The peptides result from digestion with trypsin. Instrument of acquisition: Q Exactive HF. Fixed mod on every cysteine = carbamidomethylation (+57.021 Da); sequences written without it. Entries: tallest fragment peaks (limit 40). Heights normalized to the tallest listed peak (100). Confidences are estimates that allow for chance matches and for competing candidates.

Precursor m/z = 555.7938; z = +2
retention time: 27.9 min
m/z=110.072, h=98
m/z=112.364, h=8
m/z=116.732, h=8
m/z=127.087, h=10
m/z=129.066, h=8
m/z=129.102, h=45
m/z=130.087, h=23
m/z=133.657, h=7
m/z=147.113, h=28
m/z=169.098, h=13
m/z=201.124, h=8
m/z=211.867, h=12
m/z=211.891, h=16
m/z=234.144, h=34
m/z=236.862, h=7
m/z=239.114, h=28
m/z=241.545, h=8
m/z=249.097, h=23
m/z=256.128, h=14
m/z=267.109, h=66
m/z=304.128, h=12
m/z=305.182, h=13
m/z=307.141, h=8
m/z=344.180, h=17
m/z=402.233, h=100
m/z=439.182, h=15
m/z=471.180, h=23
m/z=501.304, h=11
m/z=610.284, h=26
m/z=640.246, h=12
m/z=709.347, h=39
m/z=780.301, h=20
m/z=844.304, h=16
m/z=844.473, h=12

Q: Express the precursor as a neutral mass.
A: Result 1109.573 Da; calc: (m/z − 1.00728) × 2.

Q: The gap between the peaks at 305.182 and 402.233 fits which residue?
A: A difference of 97.051 is observed; it matches proline (P), residue mass 97.053.

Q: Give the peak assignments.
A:
110.072  Imm-H
129.102  y1-H2O
130.087  y1-NH3
147.113  y1
169.098  internal-PA
234.144  y2
239.114  a2
249.097  b2-H2O
256.128  internal-PAS
267.109  b2
305.182  y3
344.180  internal-ETL
402.233  y4
501.304  y5
610.284  b5
709.347  b6
844.473  y8

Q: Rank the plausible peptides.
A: HETLEVPASK
Reliability: confident
Other contenders: -

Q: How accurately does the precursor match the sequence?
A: We calculate m/z 555.7931, so the error is +1.2 ppm.

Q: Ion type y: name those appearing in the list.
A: y1, y2, y3, y4, y5 and y8.